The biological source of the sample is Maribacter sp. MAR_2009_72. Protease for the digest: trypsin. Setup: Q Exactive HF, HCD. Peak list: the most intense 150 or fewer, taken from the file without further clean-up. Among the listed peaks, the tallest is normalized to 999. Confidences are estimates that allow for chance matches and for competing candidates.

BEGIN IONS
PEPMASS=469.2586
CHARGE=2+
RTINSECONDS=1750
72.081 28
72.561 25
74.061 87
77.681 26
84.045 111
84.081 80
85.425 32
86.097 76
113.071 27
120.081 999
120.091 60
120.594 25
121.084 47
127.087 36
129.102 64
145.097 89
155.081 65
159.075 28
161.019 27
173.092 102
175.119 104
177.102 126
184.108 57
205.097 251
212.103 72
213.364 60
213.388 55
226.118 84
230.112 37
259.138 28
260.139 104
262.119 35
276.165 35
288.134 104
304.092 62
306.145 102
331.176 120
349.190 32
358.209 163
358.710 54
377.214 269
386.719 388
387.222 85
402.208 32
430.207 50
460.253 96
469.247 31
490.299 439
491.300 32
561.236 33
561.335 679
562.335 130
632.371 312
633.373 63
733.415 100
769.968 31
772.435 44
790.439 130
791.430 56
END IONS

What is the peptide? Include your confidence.
FGTAAITTR
Certainty: 99%
Also possible: none close

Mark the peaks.
74.061 is Imm-T; 86.097 is Imm-L/I; 120.081 is Imm-F; 121.084 is Imm-F M+1; 145.097 is internal TA-CO; 155.081 is internal TA-H2O; 159.075 is internal GT; 173.092 is internal TA; 175.119 is y1; 177.102 is a2; 205.097 is b2; 212.103 is internal GTA-H2O; 230.112 is internal GTA; 259.138 is y2-NH3; 276.165 is y2; 288.134 is b3-H2O; 306.145 is b3; 358.209 is y7-H2O²⁺; 358.710 is y7-H2O²⁺ M+1; 377.214 is y3; 386.719 is y8-H2O²⁺; 387.222 is internal AITT; 430.207 is b5-H2O; 460.253 is parent-H2O²⁺; 490.299 is y4; 491.300 is y4 M+1; 561.335 is y5; 562.335 is y5 M+1; 632.371 is y6; 633.373 is y6 M+1; 733.415 is y7; 772.435 is y8-H2O; 790.439 is y8